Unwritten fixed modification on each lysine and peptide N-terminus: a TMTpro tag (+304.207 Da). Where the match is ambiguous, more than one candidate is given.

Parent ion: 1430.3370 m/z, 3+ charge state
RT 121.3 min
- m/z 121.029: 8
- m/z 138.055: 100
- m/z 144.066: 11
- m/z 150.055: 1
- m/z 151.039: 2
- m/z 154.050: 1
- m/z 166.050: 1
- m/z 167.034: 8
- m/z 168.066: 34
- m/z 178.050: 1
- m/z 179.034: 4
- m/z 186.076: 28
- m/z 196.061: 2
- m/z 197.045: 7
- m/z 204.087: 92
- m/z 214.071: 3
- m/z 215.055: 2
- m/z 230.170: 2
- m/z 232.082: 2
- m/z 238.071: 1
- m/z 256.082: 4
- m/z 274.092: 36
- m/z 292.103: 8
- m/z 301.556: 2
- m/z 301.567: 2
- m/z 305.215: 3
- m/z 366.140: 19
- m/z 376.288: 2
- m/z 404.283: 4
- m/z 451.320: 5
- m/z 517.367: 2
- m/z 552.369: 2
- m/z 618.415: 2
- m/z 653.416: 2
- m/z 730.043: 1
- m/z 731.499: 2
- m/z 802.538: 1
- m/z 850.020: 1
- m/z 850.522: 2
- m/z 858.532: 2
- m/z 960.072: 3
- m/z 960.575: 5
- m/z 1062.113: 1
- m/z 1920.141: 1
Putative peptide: VLTLANFTTK carrying about 2571 Da of N-glycan of unsettled composition, taking the precursor as the M+2 isotope peak (prob. 0.90)
Assigned peaks:
- m/z 121.029: 8 = ?
- m/z 138.055: 100 = HexNAc fragment oxonium
- m/z 144.066: 11 = HexNAc fragment oxonium
- m/z 150.055: 1 = ?
- m/z 151.039: 2 = ?
- m/z 154.050: 1 = ?
- m/z 166.050: 1 = ?
- m/z 167.034: 8 = ?
- m/z 168.066: 34 = HexNAc-2H2O oxonium
- m/z 178.050: 1 = ?
- m/z 179.034: 4 = ?
- m/z 186.076: 28 = HexNAc-H2O oxonium
- m/z 196.061: 2 = ?
- m/z 197.045: 7 = ?
- m/z 204.087: 92 = HexNAc oxonium
- m/z 214.071: 3 = ?
- m/z 215.055: 2 = ?
- m/z 230.170: 2 = ?
- m/z 232.082: 2 = ?
- m/z 238.071: 1 = ?
- m/z 256.082: 4 = ?
- m/z 274.092: 36 = NeuAc-H2O oxonium
- m/z 292.103: 8 = NeuAc oxonium
- m/z 301.556: 2 = ?
- m/z 301.567: 2 = ?
- m/z 305.215: 3 = whole tag
- m/z 366.140: 19 = HexHexNAc oxonium
- m/z 376.288: 2 = a1
- m/z 404.283: 4 = b1
- m/z 451.320: 5 = y1
- m/z 517.367: 2 = b2
- m/z 552.369: 2 = y2
- m/z 618.415: 2 = b3
- m/z 653.416: 2 = y3
- m/z 730.043: 1 = ?
- m/z 731.499: 2 = b4
- m/z 802.538: 1 = b5
- m/z 850.020: 1 = ?
- m/z 850.522: 2 = ?
- m/z 858.532: 2 = Y0^2
- m/z 960.072: 3 = Y1^2
- m/z 960.575: 5 = Y1^2 M+1
- m/z 1062.113: 1 = ?
- m/z 1920.141: 1 = ?

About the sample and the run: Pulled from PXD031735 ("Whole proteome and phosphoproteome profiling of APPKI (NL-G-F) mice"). Sample source (organism): Mus musculus. Enzymatic digestion was performed using trypsin. Run on Q Exactive HF, fragmented with HCD.